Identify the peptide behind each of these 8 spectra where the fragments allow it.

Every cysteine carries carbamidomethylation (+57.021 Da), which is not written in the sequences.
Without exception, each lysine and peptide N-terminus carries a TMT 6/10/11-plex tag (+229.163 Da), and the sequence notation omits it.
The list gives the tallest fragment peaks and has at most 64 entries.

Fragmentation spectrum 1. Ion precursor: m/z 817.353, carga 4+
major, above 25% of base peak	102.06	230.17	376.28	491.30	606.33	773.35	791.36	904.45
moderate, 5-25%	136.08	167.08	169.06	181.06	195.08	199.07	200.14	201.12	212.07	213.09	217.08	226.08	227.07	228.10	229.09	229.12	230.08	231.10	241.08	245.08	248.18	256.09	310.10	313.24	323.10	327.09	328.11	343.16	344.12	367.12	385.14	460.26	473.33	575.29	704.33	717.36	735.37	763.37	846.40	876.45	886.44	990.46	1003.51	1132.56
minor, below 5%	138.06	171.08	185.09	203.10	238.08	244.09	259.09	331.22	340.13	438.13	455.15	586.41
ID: unassigned

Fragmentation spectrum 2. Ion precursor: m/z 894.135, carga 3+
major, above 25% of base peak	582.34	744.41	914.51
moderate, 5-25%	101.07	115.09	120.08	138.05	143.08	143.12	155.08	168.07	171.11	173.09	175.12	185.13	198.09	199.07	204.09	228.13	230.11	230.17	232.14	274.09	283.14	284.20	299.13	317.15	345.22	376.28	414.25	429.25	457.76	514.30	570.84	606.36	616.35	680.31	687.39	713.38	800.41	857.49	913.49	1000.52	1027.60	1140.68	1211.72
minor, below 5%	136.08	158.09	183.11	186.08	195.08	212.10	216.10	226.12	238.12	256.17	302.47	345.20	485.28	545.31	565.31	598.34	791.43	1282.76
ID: DLSAAGIGLLAAATQSLSMPAS[+79.9663]LGR
ID confidence: 0.99
Modified residues: phosphorylation on S22
Assigned peaks:
175.12	y1
232.14	y2
345.22	y3
680.31	y6
345.20	b1
545.31	b3
616.35	b4
687.39	b5
744.41	b6
857.49	b7
914.51	b8
1027.60	b9
1140.68	b10
1211.72	b11
1282.76	b12
158.09	y1-NH3
414.25	y4-H3PO4
485.28	y5-H3PO4
582.34	y6-H3PO4
713.38	y7-H3PO4
800.41	y8-H3PO4
913.49	y9-H3PO4
1000.52	y10-H3PO4
598.34	b4-H2O
115.09	int. AA-CO
143.08	int. AA
143.12	int. GI-CO
155.08	int. AT-H2O
171.11	int. GI
173.09	int. AT
185.13	int. LA
198.09	int. QS-H2O
212.10	int. TQ-H2O
216.10	int. QS
228.13	int. GIG
230.11	int. TQ
256.17	int. LAA
284.20	int. IGL
299.13	int. TQS-H2O
317.15	int. TQS
101.07	imm Q
230.17	tag ion

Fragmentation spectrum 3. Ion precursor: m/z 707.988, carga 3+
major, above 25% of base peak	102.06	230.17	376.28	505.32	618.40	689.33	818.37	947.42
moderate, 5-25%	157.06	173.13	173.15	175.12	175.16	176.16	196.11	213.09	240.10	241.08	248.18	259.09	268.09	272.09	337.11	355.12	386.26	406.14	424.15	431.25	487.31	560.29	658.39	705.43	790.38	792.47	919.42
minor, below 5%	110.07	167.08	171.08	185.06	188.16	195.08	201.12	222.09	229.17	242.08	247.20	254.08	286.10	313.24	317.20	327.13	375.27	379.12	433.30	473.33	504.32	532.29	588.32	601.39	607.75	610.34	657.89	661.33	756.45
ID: SNEEEETS[+79.9663]DSSLEK
ID confidence: 0.65
Also possible: SNEEEET[+79.9663]SDSSLEK (0.30)
The peaks do not settle the modification site.
Assigned peaks, assuming the first:
376.28	y1
505.32	y2
618.40	y3
705.43	y4
792.47	y5
317.20	b1
431.25	b2
560.29	b3
689.33	b4
818.37	b5
947.42	b6
487.31	y2-H2O
532.29	a3
661.33	a4
790.38	a5
919.42	a6
173.13	int. SL-CO
201.12	int. SL
241.08	int. EE-H2O
259.09	int. EE
102.06	imm E
230.17	tag ion

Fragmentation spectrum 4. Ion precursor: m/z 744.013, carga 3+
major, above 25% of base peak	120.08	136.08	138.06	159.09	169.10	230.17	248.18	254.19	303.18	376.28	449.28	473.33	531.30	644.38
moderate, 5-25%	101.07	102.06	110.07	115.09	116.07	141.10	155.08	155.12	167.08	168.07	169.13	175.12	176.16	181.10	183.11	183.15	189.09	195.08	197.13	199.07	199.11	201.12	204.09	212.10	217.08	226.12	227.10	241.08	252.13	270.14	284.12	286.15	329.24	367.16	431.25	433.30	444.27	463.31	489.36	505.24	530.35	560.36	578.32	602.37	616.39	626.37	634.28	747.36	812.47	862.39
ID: VDSLVS[+79.9663]LSEEDLESDQR
ID confidence: 0.75
Also possible: VDSLVSLS[+79.9663]EEDLESDQR (0.20)
The peaks do not settle the modification site.
Assigned peaks, assuming the first:
175.12	y1
303.18	y2
505.24	y4
634.28	y5
747.36	y6
862.39	y7
329.24	b1
444.27	b2
531.30	b3
644.38	b4
286.15	y2-NH3
626.37	b4-H2O
812.47	b6-H3PO4
616.39	a4
101.07	imm Q
102.06	imm E
230.17	tag ion

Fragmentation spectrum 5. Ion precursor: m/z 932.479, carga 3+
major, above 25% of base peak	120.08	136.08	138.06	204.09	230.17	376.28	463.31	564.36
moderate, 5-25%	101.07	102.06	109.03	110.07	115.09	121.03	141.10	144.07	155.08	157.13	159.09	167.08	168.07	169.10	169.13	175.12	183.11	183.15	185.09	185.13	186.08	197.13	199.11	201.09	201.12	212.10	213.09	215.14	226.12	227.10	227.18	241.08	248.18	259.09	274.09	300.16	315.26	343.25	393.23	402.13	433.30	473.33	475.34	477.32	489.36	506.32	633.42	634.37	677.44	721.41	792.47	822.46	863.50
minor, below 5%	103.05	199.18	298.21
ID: not identified

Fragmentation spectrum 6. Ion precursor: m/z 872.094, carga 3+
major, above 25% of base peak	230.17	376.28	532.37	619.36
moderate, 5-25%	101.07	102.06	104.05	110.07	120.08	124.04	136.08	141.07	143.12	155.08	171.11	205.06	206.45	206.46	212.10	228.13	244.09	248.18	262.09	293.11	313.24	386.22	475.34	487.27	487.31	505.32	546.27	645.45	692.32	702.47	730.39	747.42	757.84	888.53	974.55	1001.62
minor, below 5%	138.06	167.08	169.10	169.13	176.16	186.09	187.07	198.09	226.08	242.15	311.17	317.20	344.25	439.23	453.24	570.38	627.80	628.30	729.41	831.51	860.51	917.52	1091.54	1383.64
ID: none found

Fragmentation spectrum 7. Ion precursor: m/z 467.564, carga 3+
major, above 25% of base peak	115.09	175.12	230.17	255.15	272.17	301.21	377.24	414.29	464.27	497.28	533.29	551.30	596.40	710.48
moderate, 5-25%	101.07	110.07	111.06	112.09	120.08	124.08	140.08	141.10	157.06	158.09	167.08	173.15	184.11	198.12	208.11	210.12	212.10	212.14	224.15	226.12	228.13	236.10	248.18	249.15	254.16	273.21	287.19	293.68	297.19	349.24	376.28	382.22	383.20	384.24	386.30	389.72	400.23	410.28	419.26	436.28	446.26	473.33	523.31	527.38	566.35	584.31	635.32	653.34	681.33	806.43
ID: FSSVS[+79.9663]SPQPR
ID confidence: 0.75
Also possible: FSSVSS[+79.9663]PQPR (0.25)
The peaks do not settle the modification site.
Assigned peaks, assuming the first:
175.12	y1
272.17	y2
400.23	y3
497.28	y4
249.15	y4²⁺
584.31	y5
377.24	b1
464.27	b2
551.30	b3
158.09	y1-NH3
254.16	y2-H2O
255.15	y2-NH3
382.22	y3-H2O
383.20	y3-NH3
653.34	y6-H3PO4
446.26	b2-H2O
533.29	b3-H2O
806.43	b6-H3PO4
349.24	a1
436.28	a2
523.31	a3
198.12	int. PQ-CO
226.12	int. PQ
101.07	imm Q
112.09	imm R-NH3
120.08	imm F
230.17	tag ion

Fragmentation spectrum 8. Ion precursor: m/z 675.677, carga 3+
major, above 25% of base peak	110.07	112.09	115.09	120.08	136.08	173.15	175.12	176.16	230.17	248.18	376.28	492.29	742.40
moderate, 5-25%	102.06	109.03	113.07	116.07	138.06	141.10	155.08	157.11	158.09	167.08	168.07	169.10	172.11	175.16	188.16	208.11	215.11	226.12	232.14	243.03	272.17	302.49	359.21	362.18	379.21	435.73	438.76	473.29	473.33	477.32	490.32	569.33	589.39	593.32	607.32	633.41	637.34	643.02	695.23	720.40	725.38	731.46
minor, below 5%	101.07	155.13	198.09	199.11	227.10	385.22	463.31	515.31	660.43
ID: ERASS[+79.9663]PPDRIDIFGR
ID confidence: 0.85
Also possible: ERAS[+79.9663]SPPDRIDIFGR (0.15)
The peaks do not settle the modification site.
Modified residues: phosphorylation on S5
Assigned peaks, assuming the first:
175.12	y1
232.14	y2
379.21	y3
492.29	y4
607.32	y5
720.40	y6
438.76	y7²⁺
593.32	y10²⁺
359.21	b1
515.31	b2
157.11	y1-H2O
158.09	y1-NH3
215.11	y2-NH3
362.18	y3-NH3
569.33	b3-NH3
742.40	b5-H3PO4
643.02	precursor-H3PO4³⁺
385.22	int. DRI
102.06	imm E
112.09	imm R-NH3
120.08	imm F
230.17	tag ion

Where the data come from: The specimen is from Homo sapiens. Spectra were acquired on Q Exactive.